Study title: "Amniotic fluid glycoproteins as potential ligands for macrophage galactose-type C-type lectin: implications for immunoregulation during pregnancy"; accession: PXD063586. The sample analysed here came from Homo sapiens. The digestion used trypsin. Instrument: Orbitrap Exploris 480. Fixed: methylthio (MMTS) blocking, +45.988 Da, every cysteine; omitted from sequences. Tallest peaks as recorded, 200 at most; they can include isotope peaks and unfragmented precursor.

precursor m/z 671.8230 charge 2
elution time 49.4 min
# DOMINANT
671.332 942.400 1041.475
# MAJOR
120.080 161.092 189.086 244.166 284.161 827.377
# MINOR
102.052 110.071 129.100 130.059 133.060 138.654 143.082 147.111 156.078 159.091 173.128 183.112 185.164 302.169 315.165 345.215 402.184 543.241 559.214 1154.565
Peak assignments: 147.111 = y1, 244.166 = y2, 345.215 = y3, 827.377 = y7, 942.400 = y8, 1041.475 = y9, 1154.565 = y10, 189.086 = b2, 302.169 = b3, 129.100 = y1-H2O, 284.161 = b3-H2O, 161.092 = a2
Candidates:
- TSIVDCGIYTPK (prob. 0.99)
Elemental formula: C58H95N13O19S2
Calculated monoisotopic mass: 1341.6309 Da
Precursor error: +0.4 ppm
Backbone bonds with an ion: 7 of 11
From protein: Pappalysin-2 (PAPPA2, Q9BXP8)
Measured neutral mass: 1341.631 Da
Residues the ladder does not order: T1-S2, C6-Y9